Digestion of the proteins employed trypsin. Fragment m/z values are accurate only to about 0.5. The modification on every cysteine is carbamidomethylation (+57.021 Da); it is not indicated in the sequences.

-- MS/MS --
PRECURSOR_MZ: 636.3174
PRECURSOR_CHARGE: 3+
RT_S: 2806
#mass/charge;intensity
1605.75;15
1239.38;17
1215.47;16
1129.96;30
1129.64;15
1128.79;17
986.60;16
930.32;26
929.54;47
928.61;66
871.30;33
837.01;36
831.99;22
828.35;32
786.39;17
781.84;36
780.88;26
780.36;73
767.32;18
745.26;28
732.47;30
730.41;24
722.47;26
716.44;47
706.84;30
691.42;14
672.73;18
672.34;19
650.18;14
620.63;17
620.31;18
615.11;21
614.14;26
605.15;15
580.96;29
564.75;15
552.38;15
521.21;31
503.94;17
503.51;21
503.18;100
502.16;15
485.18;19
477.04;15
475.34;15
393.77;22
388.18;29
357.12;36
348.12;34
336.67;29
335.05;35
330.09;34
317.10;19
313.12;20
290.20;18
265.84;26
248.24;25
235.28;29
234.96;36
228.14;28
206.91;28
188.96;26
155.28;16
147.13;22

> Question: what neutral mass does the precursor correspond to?
From (m/z − 1.00728) × 3 we get 1905.930 Da.

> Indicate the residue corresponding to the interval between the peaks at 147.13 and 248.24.
The spacing comes out at 101.11. That corresponds to threonine (T), residue mass 101.05.

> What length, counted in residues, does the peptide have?
The peptide has 18 residues.

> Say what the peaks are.
147.13 (y1 +K); 248.24 (y2 +T); 335.05 (y3 +S); 503.18 (y5 +PA); 732.47 (y7 +KT); 928.61 (y9 +PV); 1128.79 (y11 +AE); 564.75 (y11++); 672.34 (y13++ +SQ); 780.36 (y15++ +ES); 837.01 (y16++ +L); 234.96 (b2 +M(ox)S); 348.12 (b3 +L); 477.04 (b4 +E); 317.10 (y3-H2O); 388.18 (y4-H2O); 485.18 (y5-H2O); 706.84 (y14-H2O++); 330.09 (b3-H2O); 206.91 (a2); 929.54 (y9 13C); 1129.64 (y11 13C)

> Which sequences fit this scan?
{"M(ox)SLESSQAEPVKTPASTK": "99%"}

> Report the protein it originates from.
Proliferation marker protein Ki-67 (Mki67, E9PVX6), residues 1351 to 1368.

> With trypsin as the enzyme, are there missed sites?
n = 1; after K12.

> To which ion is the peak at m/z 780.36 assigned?
At m/z 780.36 the ion is y15++, which denotes the last 15 residues (ESSQAEPVKTPASTK), charge 2+.

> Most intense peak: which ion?
m/z 503.18: y5, the last 5 residues (PASTK), charge 1+.